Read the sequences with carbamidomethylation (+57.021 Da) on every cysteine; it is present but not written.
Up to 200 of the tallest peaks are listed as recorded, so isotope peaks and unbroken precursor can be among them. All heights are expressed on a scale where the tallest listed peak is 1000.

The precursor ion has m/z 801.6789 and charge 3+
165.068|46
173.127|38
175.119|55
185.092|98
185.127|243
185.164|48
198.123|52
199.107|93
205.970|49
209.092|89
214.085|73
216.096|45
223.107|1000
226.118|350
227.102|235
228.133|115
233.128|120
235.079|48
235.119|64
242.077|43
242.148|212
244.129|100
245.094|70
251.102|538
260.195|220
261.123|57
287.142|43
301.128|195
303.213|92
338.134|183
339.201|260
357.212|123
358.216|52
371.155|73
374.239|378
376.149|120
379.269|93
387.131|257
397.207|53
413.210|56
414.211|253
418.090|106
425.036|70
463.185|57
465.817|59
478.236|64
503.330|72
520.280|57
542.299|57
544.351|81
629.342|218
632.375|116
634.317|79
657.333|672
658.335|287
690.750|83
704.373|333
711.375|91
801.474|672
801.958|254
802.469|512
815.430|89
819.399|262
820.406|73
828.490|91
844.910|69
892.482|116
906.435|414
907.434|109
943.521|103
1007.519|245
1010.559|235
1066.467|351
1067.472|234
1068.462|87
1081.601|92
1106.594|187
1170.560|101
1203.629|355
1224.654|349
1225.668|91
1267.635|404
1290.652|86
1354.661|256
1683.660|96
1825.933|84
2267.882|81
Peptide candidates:
- DKLYHPECFM[+15.9949]CSDCGLNLK, probability 99%
Formula: C101H155N27O33S4
Precursor error: -0.6 ppm
Source protein: PDZ and LIM domain protein 4 (PDLIM4, P50479)
Location: 271-289
Measured neutral mass: 2402.015 Da
Order taken from the database: D1-K2, P6-M10, G15-L16, L18-K19
Fragment assignments: 260.195 -> y2; 374.239 -> y3; 544.351 -> y5; 704.373 -> y6; 819.399 -> y7; 906.435 -> y8; 1066.467 -> y9; 244.129 -> b2; 357.212 -> b3; 520.280 -> b4; 657.333 -> b5; 226.118 -> b2-H2O; 227.102 -> b2-NH3; 339.201 -> b3-H2O; 629.342 -> a5; 387.131 -> int. PEC; 414.211 -> int. LYH; 358.216 -> b3 M+1; 658.335 -> b5 M+1; 820.406 -> y7 M+1; 907.434 -> y8 M+1; 1067.472 -> y9 M+1

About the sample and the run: Material from Homo sapiens was analysed. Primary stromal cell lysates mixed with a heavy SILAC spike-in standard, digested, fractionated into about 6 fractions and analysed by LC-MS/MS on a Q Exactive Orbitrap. Sample details: material: ectopic endometriotic stromal cells; method: SILAC spike-in standard, Q Exactive LC-MS/MS. Proteolysis: trypsin. The data were collected using HCD fragmentation.